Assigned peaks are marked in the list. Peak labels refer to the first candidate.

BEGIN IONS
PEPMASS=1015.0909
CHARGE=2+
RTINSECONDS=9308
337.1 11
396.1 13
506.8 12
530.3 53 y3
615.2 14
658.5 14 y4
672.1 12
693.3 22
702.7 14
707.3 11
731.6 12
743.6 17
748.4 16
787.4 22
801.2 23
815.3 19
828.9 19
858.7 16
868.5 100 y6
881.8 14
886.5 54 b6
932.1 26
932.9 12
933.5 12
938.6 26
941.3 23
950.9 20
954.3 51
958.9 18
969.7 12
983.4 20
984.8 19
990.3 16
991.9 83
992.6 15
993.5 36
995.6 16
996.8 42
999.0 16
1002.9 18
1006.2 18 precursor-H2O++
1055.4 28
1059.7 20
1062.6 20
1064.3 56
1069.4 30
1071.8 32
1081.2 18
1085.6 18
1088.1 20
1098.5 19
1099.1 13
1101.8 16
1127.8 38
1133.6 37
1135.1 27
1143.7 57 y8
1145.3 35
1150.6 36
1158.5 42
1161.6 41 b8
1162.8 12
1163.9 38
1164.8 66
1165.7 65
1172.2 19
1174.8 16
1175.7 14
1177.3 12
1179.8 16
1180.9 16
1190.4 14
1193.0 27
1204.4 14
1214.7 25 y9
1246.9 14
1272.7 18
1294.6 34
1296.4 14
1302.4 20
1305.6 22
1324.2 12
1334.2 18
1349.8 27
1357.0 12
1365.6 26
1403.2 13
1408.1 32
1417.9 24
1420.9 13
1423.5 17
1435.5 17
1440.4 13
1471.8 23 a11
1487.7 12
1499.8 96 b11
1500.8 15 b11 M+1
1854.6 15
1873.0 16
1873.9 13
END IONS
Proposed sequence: (tmt)-LEETLAQFPLQPGK(tmt) (highly likely)
Elemental formula: C88[13C]8H155N19[15N]2O26
Precursor error: +0.6 ppm
Bonds covered: 5 of 13
Observed mass: 2028.167 Da
Stretches of unproven order: L1-L5, Q7-F8, P9-L10, P12-K14

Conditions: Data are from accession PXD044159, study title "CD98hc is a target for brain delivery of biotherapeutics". organism=Homo sapiens. Proteins were subjected to digestion with trypsin. Instrument used: Orbitrap Fusion. Fragmentation used: CID. Fragment masses are of low resolution, good to about 0.5 m/z.